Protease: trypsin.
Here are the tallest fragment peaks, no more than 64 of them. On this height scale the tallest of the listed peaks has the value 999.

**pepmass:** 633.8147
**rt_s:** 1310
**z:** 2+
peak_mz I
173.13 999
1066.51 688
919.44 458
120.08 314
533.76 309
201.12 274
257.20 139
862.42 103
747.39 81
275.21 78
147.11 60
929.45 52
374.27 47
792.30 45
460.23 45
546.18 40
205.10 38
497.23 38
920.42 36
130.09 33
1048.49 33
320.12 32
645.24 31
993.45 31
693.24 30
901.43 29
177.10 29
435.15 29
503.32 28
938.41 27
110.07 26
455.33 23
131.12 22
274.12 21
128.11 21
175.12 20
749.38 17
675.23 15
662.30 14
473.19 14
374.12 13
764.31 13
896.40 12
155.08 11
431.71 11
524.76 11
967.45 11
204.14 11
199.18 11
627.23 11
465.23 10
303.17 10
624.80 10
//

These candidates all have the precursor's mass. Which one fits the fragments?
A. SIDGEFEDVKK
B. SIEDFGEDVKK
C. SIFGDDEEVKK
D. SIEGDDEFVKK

Selected: C, SIFGDDEEVKK.

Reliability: 0.99
Peak annotations: y1 (147.11), y2 (275.21), y3 (374.27), y4 (503.32), y6 (747.39), y7 (862.42), y7²⁺ (431.71), y8 (919.44), y8²⁺ (460.23), y9 (1066.51), y9²⁺ (533.76), b2 (201.12), b7 (764.31), y1-NH3 (130.09), y2-H2O (257.20), y8-H2O (901.43), y9-H2O (1048.49), y9-H2O²⁺ (524.76), a2 (173.13), precursor-H2O²⁺ (624.80), int(FG-CO) (177.10), int(FG) (205.10), int(FGD) (320.12), int(DEE) (374.12), int(FGDD) (435.15), int(DEEV) (473.19), imm. F (120.08)